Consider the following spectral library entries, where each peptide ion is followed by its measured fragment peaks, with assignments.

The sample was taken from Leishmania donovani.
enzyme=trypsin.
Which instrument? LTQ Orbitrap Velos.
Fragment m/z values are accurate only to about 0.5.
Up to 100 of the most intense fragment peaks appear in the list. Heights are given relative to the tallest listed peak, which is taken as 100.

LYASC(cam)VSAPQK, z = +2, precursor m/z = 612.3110
199.1 12
226.2 11
231.1 12
245.2 18
249.2 24 a2
257.1 12
274.1 15
276.2 10
277.1 63 b2
279.1 10
282.3 16
302.4 11
314.1 15
318.0 15
321.9 10
323.3 11
329.2 11
332.3 18
335.4 10
337.2 11
339.2 71
348.3 21 b3
354.2 10 y3-H2O
355.1 39
357.1 42
359.2 11
372.2 61 y3
375.3 23
385.3 10
388.2 14
393.3 12
398.3 11
399.3 22
402.2 23
404.1 15
406.2 10
410.2 31
412.2 14
425.2 19
426.6 11
428.3 16
439.3 38
443.3 62 y4
447.2 14
466.8 18
474.4 10
478.6 20
501.2 10
506.3 15
514.2 12
522.4 13
530.4 84 y5
533.4 14
535.3 30
538.3 14
540.1 16
541.6 12
543.5 10
553.3 19
568.4 21
570.4 10
573.3 18
575.1 32
576.4 33
581.0 13
583.3 18
629.3 26 y6
634.5 22
639.4 73
666.7 11
668.4 11
672.4 11
687.4 12
694.4 23 b6
702.5 11
709.5 15
720.0 16
789.5 27 y7
797.3 14
802.6 16
803.3 23
814.5 10
847.7 13
850.6 10
852.4 16 b8
858.5 16
873.5 32
875.5 13
876.4 67 y8
877.6 17 y8 13C
929.7 12
947.5 100 y9
950.5 17
957.3 32
974.6 27
976.5 34
1006.7 10
1027.1 11
1094.4 15
1118.5 29
Probability: 99%

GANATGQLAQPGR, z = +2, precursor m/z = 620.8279
175.1 5 y1
190.1 4
197.0 5
204.0 4
211.1 5
229.1 5
232.1 6 y2
233.1 5
234.1 6
246.2 8
251.0 8
255.1 9
278.1 7
292.2 8
294.1 4
295.1 4
300.0 8
311.2 21 y3-H2O
314.1 15 b4
329.1 100 y3
330.3 18
356.3 5
357.2 7
370.3 5
384.9 7
398.2 19 b5-NH3
411.0 5
414.3 9
419.1 8
426.2 4
428.2 4
429.2 31
431.2 7
433.5 4
447.6 5
455.3 4
457.3 55 y4
459.1 5
470.2 5
488.4 7
493.2 7
506.3 17
509.3 7
512.3 8
515.3 6
521.2 5
528.3 41 y5
537.2 19
556.5 5
566.9 22
572.0 5
583.2 5
584.5 10
585.5 12
587.3 10
590.9 6
592.2 7
638.3 9
641.3 25 y6
654.3 7
658.4 7
660.2 4
679.0 8
680.3 6
695.4 8 b8-H2O
696.4 25 b8-NH3
700.4 6
742.4 5
745.3 38
749.5 21
766.4 6 b9-H2O
769.3 10 y7
784.3 26 b9
800.2 5
802.3 11
810.5 9
822.3 5
826.4 31 y8
828.6 5
858.5 12
863.3 5
877.4 15
882.4 9
894.7 16
895.5 40 b10-NH3
912.5 90 b10
917.5 9
927.5 16 y9
940.5 8
957.6 17
978.4 4
998.6 4 y10
1006.4 6
1007.5 22
1025.4 11
1041.3 5
1067.5 6
1079.5 5
1112.5 5 y11
1125.3 10
Probability: 99%

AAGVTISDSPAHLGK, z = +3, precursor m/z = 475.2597
136.0 27
143.0 20 b2
147.1 17 y1
175.1 43
187.1 30 y2-NH3
197.1 37
200.1 19 b3
201.1 21
203.0 20
204.1 13
215.1 27
221.0 61
226.1 18
229.1 11
243.1 33
249.0 70
251.1 13
261.1 20
271.1 52
279.1 19
290.1 14
299.1 26 b4 or y3-H2O
300.1 33
303.2 16
311.2 16
314.3 16
317.2 50 y3
326.8 11
338.1 13
339.2 13
347.1 12
348.2 36
355.1 19
360.3 15
363.1 11
369.3 25
376.2 20
389.3 21
394.1 17
399.3 14
404.2 11
411.0 11
416.3 14
426.3 12
427.2 14
430.2 11
431.2 22
438.8 64
440.4 16
445.2 11
447.2 26
485.3 15
501.3 12
502.3 58
504.3 28
513.0 12 y10++
517.1 11
522.3 27
548.2 12
550.3 13
552.3 11
554.0 11
555.3 11
556.1 15
560.4 22
563.5 79 y11++
572.1 11
581.5 13
582.3 21
593.4 17
601.3 71
605.4 13
613.0 13 y12++
615.4 27
622.4 28 y6
630.2 12
632.3 38
636.4 28
641.5 100 y13++
642.4 11
650.5 17
671.3 46
673.3 20
687.3 20
700.4 83
706.4 42
709.4 24 y7
720.5 16
735.5 15
745.4 37
747.5 17
757.3 11
761.5 11
763.5 16
786.4 16
801.4 18
819.5 18
856.2 22
912.5 12
1240.2 13
Probability: 99%

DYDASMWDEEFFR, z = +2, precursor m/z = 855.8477
251.0 4 a2
279.0 8 b2
302.1 4
322.1 9 y2
329.0 3
333.2 3
346.1 3
350.1 5
370.1 7
387.1 3
394.1 17 b3
395.3 4
396.2 3
404.7 4
420.0 4
434.2 4
437.1 5 a4
445.1 3
460.2 3
465.1 8 b4
469.3 18 y3
485.1 5
503.1 7
508.2 3
515.1 3
522.2 5
530.2 5
532.2 4
534.1 10 b5-H2O
552.3 13 b5
554.2 4
556.3 3
563.3 3
568.0 5
572.3 3
577.2 4
580.2 4
594.3 9
598.3 29 y4
641.4 3
655.3 4
665.2 12 b6-H2O
674.2 4
679.4 4
683.2 15 b6
688.1 3
689.3 3
705.4 4
709.2 7
723.5 3
725.4 7
727.3 29 y5
734.3 4
736.3 3
748.3 6
755.3 3
757.2 4
762.4 8
780.3 4
790.3 3
797.7 4
808.8 5
824.4 11 y6-H2O
827.3 4
869.3 11 b7
875.5 4
906.4 3
924.5 3
949.4 7
973.6 4
984.4 8 b8
986.4 3
1003.6 3
1010.4 4 y7-H2O
1028.4 100 y7
1057.4 5
1061.5 5
1095.4 7 b9-H2O
1113.4 9 b9
1121.6 3
1159.5 37 y8
1201.7 4
1215.1 3
1219.7 4
1224.5 5
1228.5 5 y9-H2O
1242.7 5
1246.5 29 y9
1247.5 7 y9 13C
1264.7 3
1317.5 12 y10
1352.7 4
1389.4 7 b11
1414.7 4
1432.6 8 y11
1458.5 6
1470.5 4
1475.7 3
1518.5 3 b12-H2O
1536.5 9 b12
Probability: 99%

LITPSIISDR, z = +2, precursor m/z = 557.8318
171.2 9
175.1 4 y1
181.1 2
199.1 58 a2
201.2 2
203.1 1
215.1 4
222.1 1
225.3 1
227.1 37 b2
243.1 2
245.2 1
246.2 2
262.3 1
266.3 1
268.2 2
278.2 2
283.2 2
284.2 4
285.3 4
287.2 1
310.3 4 b3-H2O
328.3 40 b3
330.3 2
342.3 1
343.3 1
359.2 2 y3-H2O
377.2 12 y3
394.2 4 y7++
407.3 3 b4-H2O
421.7 1
427.0 2
435.6 10
436.3 5
444.9 10 y8++
451.4 2
483.4 1
488.4 2
490.3 18 y4
492.4 3
494.4 3 b5-H2O
506.4 1
512.4 1
513.4 1
565.4 1
572.4 1
577.4 1
582.4 1
589.4 1
590.5 3
600.4 1
603.4 5 y5
607.5 2 b6-H2O
624.5 5
627.6 2
639.5 1
643.3 2
649.4 2
658.0 1
660.5 1
670.4 1
671.0 3
672.5 3 y6-H2O
682.0 2
684.5 1
688.5 1
690.5 21 y6
706.5 1
708.4 3
714.4 1
720.5 2 b7-H2O
727.5 4
736.2 24
736.9 14
738.7 1
785.8 2
787.4 97 y7
853.5 2
870.5 2 y8-H2O
888.5 100 y8
898.6 2
914.6 1
1033.6 1
1044.6 1
Probability: 99%